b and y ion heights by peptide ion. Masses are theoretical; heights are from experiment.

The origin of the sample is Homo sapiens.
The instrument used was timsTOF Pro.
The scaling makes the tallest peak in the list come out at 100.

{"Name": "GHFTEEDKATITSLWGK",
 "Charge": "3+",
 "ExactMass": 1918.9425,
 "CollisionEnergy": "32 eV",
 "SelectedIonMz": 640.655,
 "mz_array": [342.156, 390.214, 472.709, 488.777, 503.298, 508.228, 552.824, 558.751, 572.246, 590.330, 674.859, 691.377, 709.333, 765.875, 789.904, 804.461, 816.316, 863.438, 905.509, 944.411, 976.546, 1104.641, 1116.496, 1229.580],
 "intensity_array": [24.04, 68.26, 48.07, 68.75, 25.00, 56.25, 50.49, 91.85, 100.00, 46.63, 45.19, 50.00, 39.89, 38.94, 38.45, 46.14, 54.35, 38.94, 38.94, 38.94, 29.32, 23.07, 64.89, 48.07],
 "assignment": ["b3", "y3", "b8^2+", "y9^2+", "y4", "b9^2+", "y10^2+", "b10^2+", "b5", "y5", "y12^2+", "y6", "b13^2+", "b14^2+", "y14^2+", "y7", "b7", "y15^2+", "y8", "b8", "y9", "y10", "b10", "b11"]}

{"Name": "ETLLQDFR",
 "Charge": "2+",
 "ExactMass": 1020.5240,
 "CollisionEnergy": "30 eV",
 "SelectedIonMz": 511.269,
 "mz_array": [231.098, 322.187, 344.182, 437.214, 565.273, 678.357, 791.441, 892.489],
 "intensity_array": [45.80, 40.97, 34.52, 34.20, 99.02, 100.00, 71.63, 20.00],
 "assignment": ["b2", "y2", "b3", "y3", "y4", "y5", "y6", "y7"]}

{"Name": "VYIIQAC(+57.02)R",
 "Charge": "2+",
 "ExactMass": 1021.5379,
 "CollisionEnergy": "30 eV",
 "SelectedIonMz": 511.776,
 "mz_array": [263.139, 534.245, 647.329, 760.413, 923.477],
 "intensity_array": [68.31, 73.34, 73.34, 100.00, 34.16],
 "assignment": ["b2", "y4", "y5", "y6", "y7"]}

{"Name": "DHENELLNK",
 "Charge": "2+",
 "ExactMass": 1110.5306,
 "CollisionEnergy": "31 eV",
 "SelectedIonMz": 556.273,
 "mz_array": [253.093, 374.240, 496.179, 616.366, 625.221, 730.409, 738.305, 851.389, 859.452, 965.432],
 "intensity_array": [59.42, 73.78, 41.38, 10.25, 100.00, 59.42, 55.76, 52.88, 21.31, 29.10],
 "assignment": ["b2", "y3", "b4", "y5", "b5", "y6", "b6", "b7", "y7", "b8"]}

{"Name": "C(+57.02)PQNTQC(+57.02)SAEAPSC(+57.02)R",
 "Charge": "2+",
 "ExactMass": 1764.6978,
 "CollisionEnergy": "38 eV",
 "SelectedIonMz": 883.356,
 "mz_array": [500.192, 519.234, 590.271, 601.240, 719.314, 790.351, 877.383, 1037.414, 1165.472, 1176.441, 1247.478, 1266.520, 1380.563],
 "intensity_array": [89.50, 74.12, 58.06, 100.00, 39.87, 37.06, 34.96, 45.46, 43.36, 46.14, 72.02, 39.16, 7.69],
 "assignment": ["b4", "y4", "y5", "b5", "y6", "y7", "y8", "y9", "y10", "b10", "b11", "y11", "y12"]}

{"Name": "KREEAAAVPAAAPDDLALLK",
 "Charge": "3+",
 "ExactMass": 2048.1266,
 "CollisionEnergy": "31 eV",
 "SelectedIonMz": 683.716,
 "mz_array": [442.758, 444.318, 476.764, 478.277, 547.801, 557.402, 583.320, 597.840, 614.326, 685.363, 756.400, 855.468, 884.509, 955.546, 1026.583, 1094.595, 1097.620, 1165.632, 1194.673],
 "intensity_array": [32.89, 20.20, 39.04, 42.46, 24.32, 25.34, 35.96, 100.00, 7.88, 31.15, 36.30, 72.27, 28.76, 4.45, 23.29, 18.84, 17.81, 13.01, 17.81],
 "assignment": ["y8^2+", "y4", "b9^2+", "y9^2+", "b11^2+", "y5", "b12^2+", "y12^2+", "b5", "b6", "b7", "b8", "y8", "y9", "y10", "b11", "y11", "b12", "y12"]}

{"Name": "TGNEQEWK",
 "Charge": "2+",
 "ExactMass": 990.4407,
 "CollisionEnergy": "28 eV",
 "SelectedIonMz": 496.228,
 "mz_array": [333.192, 462.235, 590.293, 659.263, 719.336, 833.379, 890.400],
 "intensity_array": [95.17, 66.26, 87.94, 69.87, 86.77, 100.00, 71.09],
 "assignment": ["y2", "y3", "y4", "b6", "y5", "y6", "y7"]}

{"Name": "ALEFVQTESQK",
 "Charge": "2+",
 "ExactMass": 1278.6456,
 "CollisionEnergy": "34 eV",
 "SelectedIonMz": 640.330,
 "mz_array": [314.171, 362.203, 491.246, 560.308, 592.294, 688.366, 720.352, 819.421, 966.489, 1095.532],
 "intensity_array": [90.53, 80.32, 81.10, 25.20, 33.08, 56.69, 100.00, 91.36, 46.46, 67.72],
 "assignment": ["b3", "y3", "y4", "b5", "y5", "b6", "y6", "y7", "y8", "y9"]}

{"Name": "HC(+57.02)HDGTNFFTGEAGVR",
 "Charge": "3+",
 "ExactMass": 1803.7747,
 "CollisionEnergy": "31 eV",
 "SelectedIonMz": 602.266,
 "mz_array": [275.595, 298.097, 331.209, 402.246, 411.651, 435.156, 485.185, 531.289, 550.183, 588.310, 689.358, 708.252, 822.295, 834.365, 836.426, 969.363, 983.495, 1116.432],
 "intensity_array": [56.25, 96.63, 20.68, 50.49, 44.70, 49.51, 60.11, 27.88, 50.49, 47.61, 100.00, 29.32, 27.88, 51.90, 50.49, 36.55, 23.56, 36.55],
 "assignment": ["b4^2+", "b2", "y3", "y4", "b7^2+", "b3", "b8^2+", "y5", "b4", "y6", "y7", "b6", "b7", "y15^2+", "y8", "b8", "y9", "b9"]}

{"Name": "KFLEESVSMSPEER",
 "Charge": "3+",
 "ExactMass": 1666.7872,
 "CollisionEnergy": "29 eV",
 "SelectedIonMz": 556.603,
 "mz_array": [304.162, 309.148, 518.297, 530.257, 617.289, 618.302, 640.277, 647.340, 734.372, 748.329, 833.440, 835.361, 920.472, 1051.513],
 "intensity_array": [63.62, 65.48, 50.93, 95.75, 46.07, 36.96, 100.00, 47.27, 66.65, 30.30, 59.38, 24.85, 12.73, 49.10],
 "assignment": ["y2", "y5^2+", "b4", "y4", "y5", "b11^2+", "y11^2+", "b5", "b6", "y6", "b7", "y7", "b8", "b9"]}

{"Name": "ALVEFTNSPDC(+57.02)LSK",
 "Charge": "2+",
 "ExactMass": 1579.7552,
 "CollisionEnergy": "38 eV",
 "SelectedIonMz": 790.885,
 "mz_array": [284.197, 413.239, 507.260, 560.308, 622.286, 661.356, 719.339, 806.371, 862.430, 920.414, 1021.462, 1168.530, 1297.573, 1396.641],
 "intensity_array": [90.14, 75.39, 36.45, 14.78, 26.61, 36.94, 96.53, 100.00, 26.61, 25.61, 26.10, 35.47, 29.05, 28.08],
 "assignment": ["b3", "b4", "y4", "b5", "y5", "b6", "y6", "y7", "b8", "y8", "y9", "y10", "y11", "y12"]}